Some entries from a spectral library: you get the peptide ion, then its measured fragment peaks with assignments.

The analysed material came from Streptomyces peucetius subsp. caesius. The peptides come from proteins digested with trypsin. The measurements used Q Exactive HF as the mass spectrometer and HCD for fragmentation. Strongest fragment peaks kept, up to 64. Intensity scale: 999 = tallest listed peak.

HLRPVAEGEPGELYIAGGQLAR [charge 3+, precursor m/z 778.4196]
173.0923	102	?
175.1197	217	y1
185.1291	72	internal-IA
201.0874	256	?
204.1358	89	?
215.1395	69	internal-EL-28
218.1500	82	?
240.1342	85	?
243.1349	89	internal-EL
249.1606	137	internal-LY-28
251.1502	108	b2
256.1299	71	?
267.1092	67	?
268.1660	62	internal-PVA
277.1551	64	internal-LY
284.1245	441	internal-GEP
289.1871	150	?
296.1603	93	?
314.1741	107	?
339.2033	65	?
343.1624	62	?
367.1982	87	?
379.2073	69	?
385.2085	63	?
397.2092	223	internal-PVAE
407.2528	86	b3
414.7165	76	?
495.2636	148	b9^2+
543.7879	64	b10^2+
544.3210	125	y5
572.2969	87	b11^2+
590.3175	95	?
601.3422	648	y6
603.3583	93	?
622.8215	72	?
636.8211	373	b12^2+
672.3793	999	y7
678.3274	71	?
679.3515	83	?
691.3636	127	?
693.3647	260	b13^2+
761.3853	61	?
773.3839	67	?
774.8932	78	b14^2+
775.3917	94	b14^2+ isotope
785.4650	664	y8
803.4503	71	b7
828.4235	92	?
860.4711	87	b8
905.4325	77	?
943.4474	80	?
948.5276	549	y9
961.5228	179	a9
989.5169	775	b9
1024.4767	84	?
1044.4961	105	?
1061.6135	213	y10
1108.5164	88	?
1179.5657	87	?
1220.6265	131	?
1247.6647	87	y12
1272.6371	169	b12
1344.7285	153	y13
1385.6997	77	?
How sure: high, 99%